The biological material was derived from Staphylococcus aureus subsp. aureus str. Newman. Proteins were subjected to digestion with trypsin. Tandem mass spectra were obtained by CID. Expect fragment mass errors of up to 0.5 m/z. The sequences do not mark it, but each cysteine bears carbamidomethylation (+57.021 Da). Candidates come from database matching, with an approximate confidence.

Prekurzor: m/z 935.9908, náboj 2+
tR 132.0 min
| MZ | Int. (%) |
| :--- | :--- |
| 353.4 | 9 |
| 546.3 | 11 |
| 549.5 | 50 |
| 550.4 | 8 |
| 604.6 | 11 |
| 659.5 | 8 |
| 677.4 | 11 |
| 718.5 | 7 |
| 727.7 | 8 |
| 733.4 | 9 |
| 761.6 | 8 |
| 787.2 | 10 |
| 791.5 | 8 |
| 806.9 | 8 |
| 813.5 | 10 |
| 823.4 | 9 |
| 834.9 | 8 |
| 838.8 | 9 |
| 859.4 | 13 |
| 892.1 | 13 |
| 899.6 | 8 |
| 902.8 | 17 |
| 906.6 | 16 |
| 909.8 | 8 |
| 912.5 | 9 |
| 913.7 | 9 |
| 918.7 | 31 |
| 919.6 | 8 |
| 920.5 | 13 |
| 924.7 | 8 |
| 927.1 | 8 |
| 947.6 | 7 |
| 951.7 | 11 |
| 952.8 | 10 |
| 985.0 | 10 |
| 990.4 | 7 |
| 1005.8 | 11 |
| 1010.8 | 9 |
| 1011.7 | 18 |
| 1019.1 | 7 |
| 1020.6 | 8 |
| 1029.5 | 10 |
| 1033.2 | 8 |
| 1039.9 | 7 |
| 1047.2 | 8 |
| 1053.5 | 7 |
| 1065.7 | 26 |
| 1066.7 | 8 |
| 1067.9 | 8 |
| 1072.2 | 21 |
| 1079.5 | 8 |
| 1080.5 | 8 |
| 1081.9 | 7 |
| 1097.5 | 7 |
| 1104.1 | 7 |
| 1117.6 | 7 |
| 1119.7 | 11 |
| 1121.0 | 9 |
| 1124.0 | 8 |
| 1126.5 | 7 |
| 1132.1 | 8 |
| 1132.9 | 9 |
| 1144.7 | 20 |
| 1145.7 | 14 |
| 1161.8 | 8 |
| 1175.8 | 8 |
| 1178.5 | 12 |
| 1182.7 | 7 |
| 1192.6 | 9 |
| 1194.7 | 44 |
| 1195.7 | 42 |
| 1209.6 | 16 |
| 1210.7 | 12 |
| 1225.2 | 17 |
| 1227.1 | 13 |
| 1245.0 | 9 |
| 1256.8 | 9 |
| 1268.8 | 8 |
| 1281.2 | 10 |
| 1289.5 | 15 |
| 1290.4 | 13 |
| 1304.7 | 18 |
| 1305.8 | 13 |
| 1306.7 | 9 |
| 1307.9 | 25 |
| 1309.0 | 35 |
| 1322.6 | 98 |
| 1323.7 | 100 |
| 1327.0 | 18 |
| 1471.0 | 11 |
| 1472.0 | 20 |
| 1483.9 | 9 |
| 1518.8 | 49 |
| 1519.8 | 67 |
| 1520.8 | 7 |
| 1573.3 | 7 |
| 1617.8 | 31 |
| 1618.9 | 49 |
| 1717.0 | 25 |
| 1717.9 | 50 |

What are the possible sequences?
DALTYIENCELPVVVK(+8.01), 0.99

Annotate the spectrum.
353.4  y3+
546.3  b5-H2O+
549.5  y5+
550.4  y5+ isotope
659.5  b6-H2O+
677.4  b6+
791.5  y7+
920.5  b8+
927.1  precursor-H2O++
951.7  y8+
1065.7  y9+
1066.7  y9+ isotope
1080.5  b9+
1192.6  b10-NH3+
1194.7  y10+
1195.7  y10+ isotope
1209.6  b10+
1210.7  b10+ isotope
1304.7  b11-H2O+
1305.8  b11-H2O+ isotope
1307.9  y11+
1322.6  b11+
1323.7  b11+ isotope
1471.0  y12+
1518.8  b13+
1617.8  b14+
1717.0  b15+

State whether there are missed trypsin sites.
No missed cleavages.

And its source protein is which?
Phosphoribosylamine--glycine ligase (purD, P65895), residues 129 to 144.

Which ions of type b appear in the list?
b6, b8, b9, b10, b11, b13, b14 and b15.

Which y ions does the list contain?
y3, y5, y7, y8, y9, y10, y11 and y12.